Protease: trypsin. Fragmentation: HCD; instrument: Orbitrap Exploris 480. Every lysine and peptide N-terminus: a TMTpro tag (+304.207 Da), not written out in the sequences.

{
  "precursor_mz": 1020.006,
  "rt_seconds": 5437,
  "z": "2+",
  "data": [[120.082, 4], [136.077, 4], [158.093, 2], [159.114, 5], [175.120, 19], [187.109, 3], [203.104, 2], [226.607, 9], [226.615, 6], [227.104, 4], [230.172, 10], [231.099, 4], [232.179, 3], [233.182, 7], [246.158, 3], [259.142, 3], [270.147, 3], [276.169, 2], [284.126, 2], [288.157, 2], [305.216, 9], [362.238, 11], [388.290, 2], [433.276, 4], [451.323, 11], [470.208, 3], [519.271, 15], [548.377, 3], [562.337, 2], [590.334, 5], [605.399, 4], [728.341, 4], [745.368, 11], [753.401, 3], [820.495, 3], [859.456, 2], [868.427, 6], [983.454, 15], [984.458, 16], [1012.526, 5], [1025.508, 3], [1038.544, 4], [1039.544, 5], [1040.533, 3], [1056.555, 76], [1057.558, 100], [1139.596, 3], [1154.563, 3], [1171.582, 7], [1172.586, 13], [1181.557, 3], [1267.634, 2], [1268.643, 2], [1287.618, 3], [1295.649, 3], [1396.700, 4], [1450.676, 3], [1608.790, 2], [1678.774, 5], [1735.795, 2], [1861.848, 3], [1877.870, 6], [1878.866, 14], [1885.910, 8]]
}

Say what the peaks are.
mz,ion
136.077,imm. Y
158.093,y1-NH3
175.120,y1
259.142,y2-NH3
276.169,y2
284.126,int PEG
305.216,cleaved tag
362.238,b1
470.208,int PEGW
519.271,y4
562.337,a3
590.334,b3
728.341,y6-NH3
745.368,y6
753.401,b4
868.427,b5
983.454,b6
984.458,b6+i
1038.544,y9-H2O
1039.544,y9-H2O+i
1056.555,y9
1057.558,y9+i
1154.563,y10-NH3
1171.582,y10
1181.557,b8

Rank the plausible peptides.
  GPMYDDPTLPEGWTR (confidence 99%)

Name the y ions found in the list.
y1, y2, y4, y6, y9 and y10.

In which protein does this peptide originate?
Methyl-CpG-binding protein 2 (Mecp2, Q9Z2D6), residues 92 to 106.